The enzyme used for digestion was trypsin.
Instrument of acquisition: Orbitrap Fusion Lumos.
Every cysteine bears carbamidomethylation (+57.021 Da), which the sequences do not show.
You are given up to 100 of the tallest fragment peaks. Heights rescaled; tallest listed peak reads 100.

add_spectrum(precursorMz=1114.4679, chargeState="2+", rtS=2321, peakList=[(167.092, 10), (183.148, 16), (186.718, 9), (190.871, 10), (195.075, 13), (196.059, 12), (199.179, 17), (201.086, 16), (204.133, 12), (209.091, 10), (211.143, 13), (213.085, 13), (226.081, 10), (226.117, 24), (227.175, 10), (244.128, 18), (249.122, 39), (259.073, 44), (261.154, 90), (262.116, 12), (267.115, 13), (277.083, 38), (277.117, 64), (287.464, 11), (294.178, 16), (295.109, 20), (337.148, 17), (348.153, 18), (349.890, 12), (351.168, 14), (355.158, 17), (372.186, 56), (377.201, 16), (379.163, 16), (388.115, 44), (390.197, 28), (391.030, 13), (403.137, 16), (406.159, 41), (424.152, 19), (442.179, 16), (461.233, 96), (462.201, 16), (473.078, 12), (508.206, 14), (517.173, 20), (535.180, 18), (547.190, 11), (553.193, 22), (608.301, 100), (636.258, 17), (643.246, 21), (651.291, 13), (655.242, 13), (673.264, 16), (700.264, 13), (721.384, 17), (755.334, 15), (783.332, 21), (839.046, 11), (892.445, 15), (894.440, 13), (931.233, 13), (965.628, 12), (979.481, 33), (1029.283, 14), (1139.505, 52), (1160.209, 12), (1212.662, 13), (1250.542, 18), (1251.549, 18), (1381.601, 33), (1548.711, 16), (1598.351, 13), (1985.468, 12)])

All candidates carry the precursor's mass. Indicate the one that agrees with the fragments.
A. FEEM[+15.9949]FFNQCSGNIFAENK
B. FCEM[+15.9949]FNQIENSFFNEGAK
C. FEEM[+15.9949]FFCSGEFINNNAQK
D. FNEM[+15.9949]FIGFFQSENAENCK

Final answer: A, FEEM[+15.9949]FFNQCSGNIFAENK. Matched b and y ion counts: 13 for A, 0 for B, 5 for C and 1 for D.

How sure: 0.99
Fragment matches: 608.301 = y_5, 461.233 = y_4, 261.154 = y_2, 277.117 = b_2, 372.186 = y_3-H2O, 1139.505 = y_10, 259.073 = EM[+15.9949]-H2O internal, 406.159 = b_3, 249.122 = a_2, 277.083 = EM[+15.9949] internal, 979.481 = y_9, 1381.601 = y_12, 390.197 = y_3, 553.193 = b_4, 783.332 = b_6-CH4SO, 295.109 = M[+15.9949]F internal, 424.152 = EM[+15.9949]F internal, 535.180 = b_4-H2O, 244.128 = y_2-NH3, 348.153 = FAE internal, 1251.549 = y_11-NH3 iso1, 1250.542 = y_11-NH3, 721.384 = y_6, 636.258 = b_5-CH4SO, 201.086 = AE internal, 442.179 = M[+15.9949]FF internal, 403.137 = NQC internal, 892.445 = y_8, 267.115 = M[+15.9949]F-CO internal, 700.264 = b_5, 262.116 = FN internal